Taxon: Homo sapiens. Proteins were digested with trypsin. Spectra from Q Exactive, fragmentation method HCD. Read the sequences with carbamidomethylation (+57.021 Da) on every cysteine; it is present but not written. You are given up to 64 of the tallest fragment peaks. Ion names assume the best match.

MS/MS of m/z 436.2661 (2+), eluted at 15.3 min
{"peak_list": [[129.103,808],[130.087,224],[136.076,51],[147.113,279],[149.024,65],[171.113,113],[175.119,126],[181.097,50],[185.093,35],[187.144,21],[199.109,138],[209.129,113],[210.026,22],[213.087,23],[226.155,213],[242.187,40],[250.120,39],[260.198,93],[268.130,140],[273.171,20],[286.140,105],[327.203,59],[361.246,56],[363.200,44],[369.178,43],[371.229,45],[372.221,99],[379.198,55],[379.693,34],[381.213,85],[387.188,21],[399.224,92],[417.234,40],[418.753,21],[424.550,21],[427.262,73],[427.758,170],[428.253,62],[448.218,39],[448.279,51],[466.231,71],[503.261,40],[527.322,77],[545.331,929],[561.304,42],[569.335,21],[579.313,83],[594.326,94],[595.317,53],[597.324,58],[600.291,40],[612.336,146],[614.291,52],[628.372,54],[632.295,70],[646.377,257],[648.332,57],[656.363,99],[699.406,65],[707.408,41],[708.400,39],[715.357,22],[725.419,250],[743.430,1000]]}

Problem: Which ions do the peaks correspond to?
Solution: 147.113 [y1] | 260.198 [y2] | 361.246 [y3] | 448.279 [y4] | 545.331 [y5] | 273.171 [y5++] | 646.377 [y6] | 743.430 [y7] | 372.221 [y7++] | 226.155 [b2] | 327.203 [b3] | 612.336 [b6] | 725.419 [b7] | 129.103 [y1-H2O] | 130.087 [y1-NH3] | 242.187 [y2-H2O] | 527.322 [y5-H2O] | 628.372 [y6-H2O] | 209.129 [b2-NH3] | 594.326 [b6-H2O] | 707.408 [b7-H2O] | 708.400 [b7-NH3] | 427.262 [parent-H2O++] | 427.758 [parent-NH3++] | 171.113 [internal-PT-CO] | 181.097 [internal-PT-H2O] | 185.093 [internal-PS] | 199.109 [internal-PT] | 268.130 [internal-TPS-H2O] | 286.140 [internal-TPS] | 387.188 [internal-TPST] | 399.224 [internal-PSTL] | 597.324 [internal-PTPSTL]

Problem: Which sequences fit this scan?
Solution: KPTPSTLK
Confidence: 99%

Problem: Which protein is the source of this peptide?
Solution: Collagen alpha-1(IV) chain (COL4A1, P02462), residues 1644 to 1651.

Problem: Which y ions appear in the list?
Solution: y1, y2, y3, y4, y5, y6 and y7.

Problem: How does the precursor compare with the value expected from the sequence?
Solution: Expected m/z 436.2660; deviation +0.2 ppm.

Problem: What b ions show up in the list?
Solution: b2, b3, b6 and b7.